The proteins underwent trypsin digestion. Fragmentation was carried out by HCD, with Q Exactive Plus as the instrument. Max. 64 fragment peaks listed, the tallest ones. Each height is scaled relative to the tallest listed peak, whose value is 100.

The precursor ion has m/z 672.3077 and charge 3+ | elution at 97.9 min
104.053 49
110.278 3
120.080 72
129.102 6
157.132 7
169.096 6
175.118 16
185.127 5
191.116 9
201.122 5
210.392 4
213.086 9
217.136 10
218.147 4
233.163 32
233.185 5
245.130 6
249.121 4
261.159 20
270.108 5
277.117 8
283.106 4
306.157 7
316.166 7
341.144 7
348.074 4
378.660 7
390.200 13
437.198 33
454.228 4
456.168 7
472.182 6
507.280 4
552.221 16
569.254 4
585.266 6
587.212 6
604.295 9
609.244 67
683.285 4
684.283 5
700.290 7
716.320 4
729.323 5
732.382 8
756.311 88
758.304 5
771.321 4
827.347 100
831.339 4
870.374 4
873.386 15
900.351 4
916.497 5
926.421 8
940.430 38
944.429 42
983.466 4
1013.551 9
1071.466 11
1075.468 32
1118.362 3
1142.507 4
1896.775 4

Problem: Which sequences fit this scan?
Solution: LFEVDPDGAMLAFGDMMR
Probability: 99%
Next best: none in contention

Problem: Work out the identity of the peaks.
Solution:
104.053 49 imm(M)
110.278 3 ?
120.080 72 imm(F)
129.102 6 ?
157.132 7 LA-28 internal
169.096 6 ?
175.118 16 y1
185.127 5 LA internal
191.116 9 ?
201.122 5 ?
210.392 4 ?
213.086 9 DP internal
217.136 10 ML-28 internal
218.147 4 ?
233.163 32 a2
233.185 5 ?
245.130 6 ML internal
249.121 4 FE-28 internal
261.159 20 b2
270.108 5 PDG internal
277.117 8 FE internal
283.106 4 ?
306.157 7 y2
316.166 7 AML internal
341.144 7 PDGA internal
348.074 4 ?
378.660 7 y6^2+
390.200 13 b3
437.198 33 y3
454.228 4 ?
456.168 7 ?
472.182 6 PDGAM internal
507.280 4 ?
552.221 16 y4
569.254 4 ?
585.266 6 PDGAML internal
587.212 6 ?
604.295 9 b5
609.244 67 y5
683.285 4 ?
684.283 5 ?
700.290 7 ?
716.320 4 ?
729.323 5 ?
732.382 8 ?
756.311 88 y6
758.304 5 ?
771.321 4 ?
827.347 100 y7
831.339 4 ?
870.374 4 ?
873.386 15 b8
900.351 4 ?
916.497 5 ?
926.421 8 b9-18
940.430 38 y8
944.429 42 b9
983.466 4 ?
1013.551 9 ?
1071.466 11 y9
1075.468 32 b10
1118.362 3 ?
1142.507 4 y10
1896.775 4 ?

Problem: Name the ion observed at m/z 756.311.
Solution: The peak at m/z 756.311 is y6: the last 6 residues (FGDMMR), charge 1+.

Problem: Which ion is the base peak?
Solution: m/z 827.347 is labelled y7, which refers to the last 7 residues (AFGDMMR), charge 1+.